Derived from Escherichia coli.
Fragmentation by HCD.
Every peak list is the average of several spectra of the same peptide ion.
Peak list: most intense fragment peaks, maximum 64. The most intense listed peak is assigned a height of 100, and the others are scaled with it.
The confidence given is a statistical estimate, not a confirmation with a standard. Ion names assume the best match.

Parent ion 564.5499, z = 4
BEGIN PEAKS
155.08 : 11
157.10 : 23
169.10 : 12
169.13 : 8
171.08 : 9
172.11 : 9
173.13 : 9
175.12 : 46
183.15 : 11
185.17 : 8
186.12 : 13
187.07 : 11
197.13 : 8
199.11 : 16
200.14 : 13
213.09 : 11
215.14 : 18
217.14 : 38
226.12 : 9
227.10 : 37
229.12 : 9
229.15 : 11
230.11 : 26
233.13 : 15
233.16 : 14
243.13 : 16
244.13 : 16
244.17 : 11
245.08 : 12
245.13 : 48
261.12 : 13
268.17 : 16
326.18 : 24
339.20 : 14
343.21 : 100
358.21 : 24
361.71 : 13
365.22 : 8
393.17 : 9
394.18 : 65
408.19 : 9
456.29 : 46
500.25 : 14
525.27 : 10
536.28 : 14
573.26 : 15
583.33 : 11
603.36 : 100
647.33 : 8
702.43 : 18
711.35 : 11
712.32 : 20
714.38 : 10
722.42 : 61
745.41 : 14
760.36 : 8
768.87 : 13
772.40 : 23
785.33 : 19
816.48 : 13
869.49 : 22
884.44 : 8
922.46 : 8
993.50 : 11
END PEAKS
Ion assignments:
* 175.12 = y1 +R
* 343.21 = y3 +PA
* 172.11 = y3++
* 456.29 = y4 +I
* 603.36 = y5 +F
* 702.43 = y6 +V
* 816.48 = y7 +N
* 326.18 = y3-NH3
* 711.35 = b6-H2O
* 712.32 = b6-NH3
* 922.46 = b8-NH3
* 993.50 = b9-NH3
* 525.27 = b10-H2O++
* 647.33 = b12-NH3++
* 768.87 = b14-NH3++
* 339.20 = int(PLAG)
* 358.21 = int(FIP)
Candidates, best first:
* QSDELRPLAGKDENVFIPAR, good, 90%
Modified residues: none | Calculated monoisotopic mass: 2254.1706 Da | Share of listed intensity explained: 37% | Order not shown by the fragments: Q1-E13, P18-A19